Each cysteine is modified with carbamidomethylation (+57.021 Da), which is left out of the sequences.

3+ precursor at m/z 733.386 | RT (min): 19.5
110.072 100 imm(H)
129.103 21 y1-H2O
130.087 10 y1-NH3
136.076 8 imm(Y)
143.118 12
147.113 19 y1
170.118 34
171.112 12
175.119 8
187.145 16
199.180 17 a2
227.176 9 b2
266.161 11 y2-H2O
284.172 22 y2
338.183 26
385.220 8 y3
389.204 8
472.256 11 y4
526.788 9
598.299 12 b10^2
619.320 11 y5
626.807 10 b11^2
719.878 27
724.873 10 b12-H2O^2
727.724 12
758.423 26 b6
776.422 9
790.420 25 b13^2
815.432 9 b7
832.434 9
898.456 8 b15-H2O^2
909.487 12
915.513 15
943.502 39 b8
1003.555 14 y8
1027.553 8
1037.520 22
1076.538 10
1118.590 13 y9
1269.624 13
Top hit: ILYRPDGQHDGK[+86.0368]LFSTHK
Reliability: 0.90
Other contenders: none
PTMs: hydroxyisobutyrylation on K12
Elemental formula: C99H152N28O29
Theoretical neutral mass: 2197.1280 Da
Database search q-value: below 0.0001
Measured neutral mass: 2197.136 Da

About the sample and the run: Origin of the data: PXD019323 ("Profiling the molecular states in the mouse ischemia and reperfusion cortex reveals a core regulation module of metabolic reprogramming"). The origin of the sample is Mus musculus. Brain tissue lysed in 8 M urea, reduced, alkylated, trypsin digested; lactylpeptides enriched with pan anti-lactyllysine antibody beads; nanoLC (EASY-nLC 1000, 15 cm C18) on Q Exactive Plus, DDA top 12. The digest was prepared with trypsin. For these measurements the instrument was Q Exactive Plus and fragmentation was done by HCD.